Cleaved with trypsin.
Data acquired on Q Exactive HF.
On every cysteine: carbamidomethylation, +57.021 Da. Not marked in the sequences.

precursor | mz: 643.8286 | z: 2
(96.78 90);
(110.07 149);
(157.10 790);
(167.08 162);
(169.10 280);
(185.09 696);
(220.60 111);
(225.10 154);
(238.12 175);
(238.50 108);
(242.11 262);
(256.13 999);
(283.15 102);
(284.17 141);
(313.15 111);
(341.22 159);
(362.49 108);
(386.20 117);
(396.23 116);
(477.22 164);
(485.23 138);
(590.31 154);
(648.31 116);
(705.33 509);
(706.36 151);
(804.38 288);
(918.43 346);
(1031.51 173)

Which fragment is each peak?
284.17 is y2, 485.23 is y4, 648.31 is y5, 705.33 is y6, 804.38 is y7, 918.43 is y8, 1031.51 is y9, 185.09 is b2, 256.13 is b3, 167.08 is b2-H2O, 238.12 is b3-H2O, 169.10 is int(PA), 225.10 is int(SH), 110.07 is immonium H

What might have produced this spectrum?
SPALNVGYNSHK
Confidence: secure

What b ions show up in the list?
b2 and b3.

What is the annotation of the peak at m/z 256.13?
The ion b3 accounts for m/z 256.13: the first 3 residues (SPA), charge 1+.

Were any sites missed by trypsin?
Missed sites: 0.